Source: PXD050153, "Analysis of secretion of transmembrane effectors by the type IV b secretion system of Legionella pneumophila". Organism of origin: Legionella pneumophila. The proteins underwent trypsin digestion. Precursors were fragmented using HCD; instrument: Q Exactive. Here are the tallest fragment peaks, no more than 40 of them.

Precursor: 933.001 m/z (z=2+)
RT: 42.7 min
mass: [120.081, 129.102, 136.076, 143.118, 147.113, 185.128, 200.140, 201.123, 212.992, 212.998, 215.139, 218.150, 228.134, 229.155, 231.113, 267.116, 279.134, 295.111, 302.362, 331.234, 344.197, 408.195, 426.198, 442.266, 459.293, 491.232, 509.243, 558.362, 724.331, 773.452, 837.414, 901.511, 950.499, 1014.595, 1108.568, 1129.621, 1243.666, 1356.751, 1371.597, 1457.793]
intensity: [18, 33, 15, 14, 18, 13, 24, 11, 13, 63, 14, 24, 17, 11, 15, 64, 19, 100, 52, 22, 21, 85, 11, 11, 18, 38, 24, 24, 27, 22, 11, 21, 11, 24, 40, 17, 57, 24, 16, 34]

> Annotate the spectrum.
{"y1 +K": 147.113, "y2 +A": 218.150, "y3 +L": 331.234, "y4 +Q": 459.293, "y5 +V": 558.362, "y7 +SQ": 773.452, "y8 +Q": 901.511, "y9 +L": 1014.595, "y10 +D": 1129.621, "y11 +N": 1243.666, "y12 +I": 1356.751, "y13 +T": 1457.793, "b2 +M(ox)F": 295.111, "b3 +L": 408.195, "b4 +T": 509.243, "y1-H2O": 129.102, "y2-H2O": 200.140, "y2-NH3": 201.123, "y4-NH3": 442.266, "b2-CH4SO": 231.113, "b3-CH4SO": 344.197, "b4-H2O": 491.232, "a2": 267.116, "internal LA": 185.128, "internal LT": 215.139, "internal IN": 228.134, "immonium F": 120.081}

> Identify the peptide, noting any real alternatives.
1) M(ox)FLTINDLQSQVQLAK: 99%

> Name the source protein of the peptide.
Lpg2637 family Dot/Icm T4SS effector (JBJ86_00670, A0AAN5PGJ0), residues 1 to 16.

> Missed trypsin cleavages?
No.